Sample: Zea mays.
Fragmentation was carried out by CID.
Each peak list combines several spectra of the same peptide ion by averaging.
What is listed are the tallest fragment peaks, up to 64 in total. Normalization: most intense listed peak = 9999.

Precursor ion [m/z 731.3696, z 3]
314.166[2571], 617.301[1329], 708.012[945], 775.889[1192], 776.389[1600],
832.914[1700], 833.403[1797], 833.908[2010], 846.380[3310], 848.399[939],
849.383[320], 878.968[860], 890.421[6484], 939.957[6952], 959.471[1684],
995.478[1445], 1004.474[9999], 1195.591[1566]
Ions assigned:
y7: 846.38
y8: 959.47
y10: 1195.59
y13 2+: 775.89
y14 2+: 832.91
y15 2+: 890.42
y16 2+: 939.96
y17 2+: 1004.47
b3: 314.17
b11 2+: 617.30
y17-H2O 2+: 995.48
y13 2+ isotope: 776.39
y14 2+ isotope: 833.40
y14 2+ 2nd isotope: 833.91
Sequence: ALEVDNNLQHVLDELANER
Est. probability: 90%
Alternatives: nothing close
Theoretical neutral mass: 2191.0869 Da
Order not shown by the fragments: A1-L2, N7-Q9, H10-V11, D13-R19